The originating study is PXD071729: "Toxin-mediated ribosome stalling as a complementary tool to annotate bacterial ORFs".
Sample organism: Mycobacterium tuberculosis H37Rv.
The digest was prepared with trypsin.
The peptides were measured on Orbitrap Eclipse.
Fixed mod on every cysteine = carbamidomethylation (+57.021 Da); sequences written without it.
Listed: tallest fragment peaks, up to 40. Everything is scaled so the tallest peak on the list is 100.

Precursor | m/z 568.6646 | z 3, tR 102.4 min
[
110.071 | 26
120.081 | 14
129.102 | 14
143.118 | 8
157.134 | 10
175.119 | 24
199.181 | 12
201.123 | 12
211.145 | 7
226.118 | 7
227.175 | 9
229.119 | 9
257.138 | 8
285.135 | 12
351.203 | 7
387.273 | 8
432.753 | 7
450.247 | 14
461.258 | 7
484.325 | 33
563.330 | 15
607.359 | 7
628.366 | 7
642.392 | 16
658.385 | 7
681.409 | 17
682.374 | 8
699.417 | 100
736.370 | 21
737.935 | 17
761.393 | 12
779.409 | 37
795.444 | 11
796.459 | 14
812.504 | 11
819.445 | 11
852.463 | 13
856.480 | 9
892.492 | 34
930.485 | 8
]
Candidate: IAQHISELIGGTPLVR, probability 99%
Chemical formula: C76H130N22O22; Monoisotopic mass: 1702.9730 Da; Precursor mass error: -0.6 ppm; Intensity explained: 64%; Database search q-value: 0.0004; Taxon: Mycobacterium tuberculosis; Neutral mass: 1702.972 Da; Order taken from the database: I1-H4, S6-E7, G11-T12, L14-V15
Marked peaks: 175.119 y1 | 387.273 y3 | 484.325 y4 | 642.392 y6 | 699.417 y7 | 812.504 y8 | 450.247 b4 | 563.330 b5 | 779.409 b7 | 892.492 b8 | 681.409 y7-H2O | 761.393 b7-H2O | 157.134 a2 | 199.181 int. LI-CO | 201.123 int. IS | 211.145 int. PL | 227.175 int. LI | 110.071 imm H